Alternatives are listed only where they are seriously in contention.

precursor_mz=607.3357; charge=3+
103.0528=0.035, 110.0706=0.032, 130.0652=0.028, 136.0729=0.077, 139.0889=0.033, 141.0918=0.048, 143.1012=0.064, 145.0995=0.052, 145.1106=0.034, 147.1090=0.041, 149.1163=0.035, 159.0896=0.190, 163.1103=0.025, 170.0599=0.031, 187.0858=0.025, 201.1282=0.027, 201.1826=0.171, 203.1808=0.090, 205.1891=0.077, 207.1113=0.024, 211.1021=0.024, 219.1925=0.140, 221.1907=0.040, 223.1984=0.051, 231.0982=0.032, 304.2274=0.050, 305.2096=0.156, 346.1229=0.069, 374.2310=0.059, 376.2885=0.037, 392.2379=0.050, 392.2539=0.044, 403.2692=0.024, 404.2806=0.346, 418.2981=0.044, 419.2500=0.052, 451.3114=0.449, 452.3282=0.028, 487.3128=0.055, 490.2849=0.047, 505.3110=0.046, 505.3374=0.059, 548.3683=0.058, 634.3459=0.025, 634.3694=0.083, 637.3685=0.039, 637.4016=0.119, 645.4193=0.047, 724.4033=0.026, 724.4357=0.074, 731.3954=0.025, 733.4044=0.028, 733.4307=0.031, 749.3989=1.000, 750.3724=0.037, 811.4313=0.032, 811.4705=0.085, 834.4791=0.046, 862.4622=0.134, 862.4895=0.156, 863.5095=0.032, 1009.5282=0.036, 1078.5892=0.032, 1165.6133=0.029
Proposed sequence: [iTRAQ8plex]-VTEDLFSSWK[iTRAQ8plex] [99%]
Modifications: an iTRAQ 8-plex tag on the N-terminus and an iTRAQ 8-plex tag on K10 | Molecular formula: C70[13C]14H130N18[15N]2O24 | Theoretical neutral mass: 1818.9977 Da | Error: -6.8 ppm | Backbone bonds with an ion: 9 of 9 | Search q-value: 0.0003 | Protein match: NCK associated protein 1 like (NCKAP1L, A0ABI7ZZP7) | Position in protein: 304-313 | Measured neutral mass: 1818.985 Da | Stretches of unproven order: none
Assigned peaks:
* 159.0896 = Imm-W
* 231.0982 = int(TE)
* 376.2885 = a1
* 404.2806 = b1
* 451.3114 = y1
* 487.3128 = b2-H2O
* 505.3374 = b2
* 634.3694 = b3
* 637.4016 = y2
* 724.4357 = y3
* 731.3954 = b4-H2O
* 749.3989 = b4
* 811.4705 = y4
* 862.4895 = b5
* 1078.5892 = b7-H2O
* 1165.6133 = b8-H2O

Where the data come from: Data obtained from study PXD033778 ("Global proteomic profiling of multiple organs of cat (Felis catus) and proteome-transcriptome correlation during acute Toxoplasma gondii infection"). Source species: Felis catus. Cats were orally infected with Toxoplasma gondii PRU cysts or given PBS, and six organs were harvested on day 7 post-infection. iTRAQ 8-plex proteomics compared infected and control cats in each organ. Conditions of this sample: time: 7 days post-infection. The peptides result from digestion with trypsin. The instrument in this experiment was TripleTOF 5600.